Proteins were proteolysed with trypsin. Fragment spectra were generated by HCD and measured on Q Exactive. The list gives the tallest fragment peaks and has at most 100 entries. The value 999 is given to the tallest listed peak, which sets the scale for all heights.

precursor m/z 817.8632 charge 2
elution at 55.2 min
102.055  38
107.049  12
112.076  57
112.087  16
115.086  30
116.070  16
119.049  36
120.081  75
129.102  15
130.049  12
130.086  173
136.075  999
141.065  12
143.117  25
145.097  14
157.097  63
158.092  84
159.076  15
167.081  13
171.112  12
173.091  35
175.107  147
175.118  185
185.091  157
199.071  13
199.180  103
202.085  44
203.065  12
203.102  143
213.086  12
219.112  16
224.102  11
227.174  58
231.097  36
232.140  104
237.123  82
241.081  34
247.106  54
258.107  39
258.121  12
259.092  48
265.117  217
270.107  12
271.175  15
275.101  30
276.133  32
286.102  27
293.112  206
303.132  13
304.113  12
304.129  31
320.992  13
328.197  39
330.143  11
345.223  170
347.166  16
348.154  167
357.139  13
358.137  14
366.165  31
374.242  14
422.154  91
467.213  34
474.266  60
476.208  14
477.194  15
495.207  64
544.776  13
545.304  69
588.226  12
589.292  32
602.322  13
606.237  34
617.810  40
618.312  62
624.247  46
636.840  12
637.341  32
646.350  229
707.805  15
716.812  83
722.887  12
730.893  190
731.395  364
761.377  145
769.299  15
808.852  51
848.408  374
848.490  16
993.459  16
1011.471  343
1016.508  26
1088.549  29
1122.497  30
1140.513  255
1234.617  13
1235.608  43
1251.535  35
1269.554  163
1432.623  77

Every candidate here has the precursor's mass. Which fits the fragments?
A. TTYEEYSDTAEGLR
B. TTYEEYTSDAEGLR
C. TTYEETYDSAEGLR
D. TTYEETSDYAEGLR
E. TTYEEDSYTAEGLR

A: TTYEEYSDTAEGLR. Count of matched b and y ions: 16 for A, 14 for B, 13 for C, 13 for D and 14 for E.

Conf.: 0.99
Marked peaks:
102.055,E immonium
112.087,R-NH3 immonium
136.075,Y immonium
143.117,int GL-CO
145.097,int TA-CO
158.092,y1-NH3
171.112,int GL
173.091,int TA
175.107,a2
175.118,y1
185.091,b2-H2O
203.065,int SD
203.102,b2
231.097,int EE-CO
237.123,int TY-CO
241.081,int EE-H2O
247.106,int TY-H2O
258.107,int AEG
259.092,int EE
265.117,int TY
271.175,y2-NH3
275.101,int YE-H2O
286.102,int SDT-H2O
293.112,int YE
304.113,int SDT
328.197,y3-NH3
345.223,y3
348.154,b3-H2O
366.165,b3
422.154,int YEE
467.213,a4
474.266,y4
477.194,b4-H2O
495.207,b4
545.304,y5
606.237,b5-H2O
624.247,b5
646.350,y6
707.805,y12-H2O++
716.812,y12++
761.377,y7
769.299,b6-H2O
808.852,prec-H2O++
848.408,y8
993.459,y9-H2O
1011.471,y9
1122.497,y10-H2O
1140.513,y10
1251.535,y11-H2O
1269.554,y11
1432.623,y12